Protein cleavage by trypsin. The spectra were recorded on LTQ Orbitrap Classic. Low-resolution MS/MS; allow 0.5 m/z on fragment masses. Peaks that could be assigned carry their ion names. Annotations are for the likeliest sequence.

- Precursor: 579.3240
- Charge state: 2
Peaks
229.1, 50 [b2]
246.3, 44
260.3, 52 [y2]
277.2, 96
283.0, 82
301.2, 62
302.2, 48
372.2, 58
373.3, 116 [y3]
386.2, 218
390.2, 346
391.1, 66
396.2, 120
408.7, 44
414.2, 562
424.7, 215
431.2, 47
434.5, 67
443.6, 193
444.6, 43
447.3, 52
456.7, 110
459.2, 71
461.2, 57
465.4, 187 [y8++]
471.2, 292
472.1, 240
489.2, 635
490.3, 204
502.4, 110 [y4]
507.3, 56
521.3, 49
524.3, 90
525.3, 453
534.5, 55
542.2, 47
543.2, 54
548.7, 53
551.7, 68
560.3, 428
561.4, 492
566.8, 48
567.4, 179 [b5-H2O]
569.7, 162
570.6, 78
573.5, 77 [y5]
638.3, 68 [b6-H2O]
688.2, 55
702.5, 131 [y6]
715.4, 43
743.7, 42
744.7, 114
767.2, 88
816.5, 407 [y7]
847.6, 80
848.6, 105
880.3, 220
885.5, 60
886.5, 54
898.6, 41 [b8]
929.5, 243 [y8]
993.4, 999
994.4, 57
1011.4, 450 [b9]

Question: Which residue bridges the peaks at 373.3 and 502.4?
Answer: The step is 129.1; glutamate (E) has residue mass 129.0 and matches it.

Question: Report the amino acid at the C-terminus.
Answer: It is lysine (K).

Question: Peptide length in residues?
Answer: Residue count: 10.

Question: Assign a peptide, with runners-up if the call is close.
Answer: EVINEAELIK (confidence 99%)

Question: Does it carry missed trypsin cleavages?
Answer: None present.

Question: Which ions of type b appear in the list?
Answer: b2, b8 and b9.